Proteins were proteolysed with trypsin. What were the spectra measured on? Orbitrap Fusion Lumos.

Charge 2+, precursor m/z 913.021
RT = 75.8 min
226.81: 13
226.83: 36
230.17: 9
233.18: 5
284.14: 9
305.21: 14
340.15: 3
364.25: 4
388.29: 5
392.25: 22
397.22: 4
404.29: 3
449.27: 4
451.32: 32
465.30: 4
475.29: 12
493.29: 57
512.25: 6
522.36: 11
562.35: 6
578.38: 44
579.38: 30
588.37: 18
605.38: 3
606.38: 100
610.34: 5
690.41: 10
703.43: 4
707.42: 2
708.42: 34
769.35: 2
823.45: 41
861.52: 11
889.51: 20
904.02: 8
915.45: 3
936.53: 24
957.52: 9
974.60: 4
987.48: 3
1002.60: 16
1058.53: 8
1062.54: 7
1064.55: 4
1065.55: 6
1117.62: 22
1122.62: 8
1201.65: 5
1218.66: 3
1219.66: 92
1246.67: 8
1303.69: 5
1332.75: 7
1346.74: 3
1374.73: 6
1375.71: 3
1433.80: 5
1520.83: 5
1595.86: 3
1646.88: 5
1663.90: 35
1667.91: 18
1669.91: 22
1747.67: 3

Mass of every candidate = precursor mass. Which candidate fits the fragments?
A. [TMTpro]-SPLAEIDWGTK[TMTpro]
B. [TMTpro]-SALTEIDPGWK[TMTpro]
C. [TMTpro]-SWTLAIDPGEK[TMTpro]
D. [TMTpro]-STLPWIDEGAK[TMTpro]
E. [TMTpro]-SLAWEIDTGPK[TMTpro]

D = [TMTpro]-STLPWIDEGAK[TMTpro].

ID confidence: 99%
Fragment matches: 284.14: int. PW | 305.21: tag ion | 364.25: a1 | 392.25: b1 | 397.22: int. LPW | 451.32: y1 | 465.30: a2 | 475.29: b2-H2O | 493.29: b2 | 512.25: int. PWID | 522.36: y2 | 562.35: y3-NH3 | 578.38: a3 | 579.38: y3 | 588.37: b3-H2O | 606.38: b3 | 610.34: y8 2+ | 690.41: y4-H2O | 703.43: b4 | 708.42: y4 | 823.45: y5 | 861.52: a5 | 889.51: b5 | 904.02: p-H2O 2+ | 936.53: y6 | 974.60: a6 | 1002.60: b6 | 1117.62: b7 | 1122.62: y7 | 1201.65: y8-H2O | 1219.66: y8 | 1246.67: b8 | 1303.69: b9 | 1332.75: y9 | 1374.73: b10 | 1433.80: y10